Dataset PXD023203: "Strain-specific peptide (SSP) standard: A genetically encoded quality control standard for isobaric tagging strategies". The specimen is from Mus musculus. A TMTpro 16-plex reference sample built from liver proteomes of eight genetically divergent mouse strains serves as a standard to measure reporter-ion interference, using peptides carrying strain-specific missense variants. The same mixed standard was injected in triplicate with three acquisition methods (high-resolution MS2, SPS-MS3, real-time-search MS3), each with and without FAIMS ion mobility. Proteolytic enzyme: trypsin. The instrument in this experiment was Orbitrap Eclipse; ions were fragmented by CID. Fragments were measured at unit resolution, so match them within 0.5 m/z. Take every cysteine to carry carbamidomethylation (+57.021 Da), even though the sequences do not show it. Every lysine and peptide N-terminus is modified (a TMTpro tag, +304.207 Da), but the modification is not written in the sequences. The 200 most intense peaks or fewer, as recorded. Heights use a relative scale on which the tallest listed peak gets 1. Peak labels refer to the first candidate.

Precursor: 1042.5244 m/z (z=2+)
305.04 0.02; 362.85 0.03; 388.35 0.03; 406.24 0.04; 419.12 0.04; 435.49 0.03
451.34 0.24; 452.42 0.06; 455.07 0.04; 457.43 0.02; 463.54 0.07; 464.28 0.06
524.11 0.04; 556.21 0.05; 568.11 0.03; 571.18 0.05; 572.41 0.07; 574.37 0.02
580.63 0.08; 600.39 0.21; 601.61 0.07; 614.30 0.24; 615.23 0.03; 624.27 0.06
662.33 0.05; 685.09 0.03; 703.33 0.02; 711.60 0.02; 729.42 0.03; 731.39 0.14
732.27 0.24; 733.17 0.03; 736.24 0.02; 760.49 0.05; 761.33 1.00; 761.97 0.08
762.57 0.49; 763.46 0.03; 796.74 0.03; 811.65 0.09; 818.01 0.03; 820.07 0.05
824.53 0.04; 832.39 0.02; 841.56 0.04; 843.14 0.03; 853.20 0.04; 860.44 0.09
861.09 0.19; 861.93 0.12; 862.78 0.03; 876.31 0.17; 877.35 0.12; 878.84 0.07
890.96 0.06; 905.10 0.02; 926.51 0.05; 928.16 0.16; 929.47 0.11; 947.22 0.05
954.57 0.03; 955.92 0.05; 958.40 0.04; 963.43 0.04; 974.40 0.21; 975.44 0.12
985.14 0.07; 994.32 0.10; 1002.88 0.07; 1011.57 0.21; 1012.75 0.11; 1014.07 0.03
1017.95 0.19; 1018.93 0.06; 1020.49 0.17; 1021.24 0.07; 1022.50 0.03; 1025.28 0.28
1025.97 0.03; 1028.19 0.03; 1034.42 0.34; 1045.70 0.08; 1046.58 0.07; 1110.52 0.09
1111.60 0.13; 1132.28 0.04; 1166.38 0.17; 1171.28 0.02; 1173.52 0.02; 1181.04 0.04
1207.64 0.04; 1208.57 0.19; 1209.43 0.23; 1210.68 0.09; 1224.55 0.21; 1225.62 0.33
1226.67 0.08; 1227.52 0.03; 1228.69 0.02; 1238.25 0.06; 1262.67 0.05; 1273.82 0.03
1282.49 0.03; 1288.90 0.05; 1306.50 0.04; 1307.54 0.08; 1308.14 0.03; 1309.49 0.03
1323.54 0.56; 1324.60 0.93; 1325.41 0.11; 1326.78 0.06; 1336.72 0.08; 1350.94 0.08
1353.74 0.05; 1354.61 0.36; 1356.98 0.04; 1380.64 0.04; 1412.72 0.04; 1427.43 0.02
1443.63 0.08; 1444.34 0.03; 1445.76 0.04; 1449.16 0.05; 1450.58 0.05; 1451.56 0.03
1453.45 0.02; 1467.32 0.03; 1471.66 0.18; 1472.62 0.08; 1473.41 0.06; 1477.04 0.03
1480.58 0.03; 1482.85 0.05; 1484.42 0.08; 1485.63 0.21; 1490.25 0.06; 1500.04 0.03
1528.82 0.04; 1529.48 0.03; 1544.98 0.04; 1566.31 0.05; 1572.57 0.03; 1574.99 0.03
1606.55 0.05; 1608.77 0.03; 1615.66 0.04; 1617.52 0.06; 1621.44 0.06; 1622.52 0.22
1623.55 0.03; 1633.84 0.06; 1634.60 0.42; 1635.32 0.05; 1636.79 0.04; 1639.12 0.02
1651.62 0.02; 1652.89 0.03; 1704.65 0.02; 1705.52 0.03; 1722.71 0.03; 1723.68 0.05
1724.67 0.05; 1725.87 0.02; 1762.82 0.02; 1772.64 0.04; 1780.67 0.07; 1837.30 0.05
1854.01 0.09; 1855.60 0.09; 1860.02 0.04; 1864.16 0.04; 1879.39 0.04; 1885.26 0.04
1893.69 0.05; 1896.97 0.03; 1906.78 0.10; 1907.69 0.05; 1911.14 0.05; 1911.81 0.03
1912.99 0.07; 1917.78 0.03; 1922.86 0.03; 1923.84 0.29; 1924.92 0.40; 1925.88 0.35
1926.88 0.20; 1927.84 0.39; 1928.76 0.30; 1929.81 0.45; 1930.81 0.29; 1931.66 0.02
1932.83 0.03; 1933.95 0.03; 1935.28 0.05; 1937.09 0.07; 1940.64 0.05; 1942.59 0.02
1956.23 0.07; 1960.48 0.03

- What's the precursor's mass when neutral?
  Neutral mass = 2 × (m/z − 1.00728) = 2083.034 Da.

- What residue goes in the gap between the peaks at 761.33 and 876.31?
  Subtraction gives 114.98, which matches the residue mass of aspartate (D) (115.03).

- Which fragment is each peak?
  451.34 y1 +K; 614.30 y2 +Y; 761.33 y3 +F; 876.31 y4 +D; 1110.52 y6 +AY; 1224.55 y7 +N; 811.65 y10²⁺ +HME; 1722.71 y11 +T; 600.39 b3 +GTH; 731.39 b4 +M; 860.44 b5 +E; 974.40 b6 +N; 1208.57 b8 +AY; 1323.54 b9 +D; 1022.50 y5-NH3; 1306.50 b9-NH3; 1615.66 b11-H2O; 703.33 a4; 832.39 a5; 1034.42 parent-NH3²⁺; 452.42 y1 isotope; 615.23 y2 isotope; 877.35 y4 isotope; 975.44 b6 isotope

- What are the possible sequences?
  GTHMENAYDFYK - near certain, 99%

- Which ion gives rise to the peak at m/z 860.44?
  m/z 860.44 is assigned as b5, that is, the first 5 residues (GTHME), charge 1+.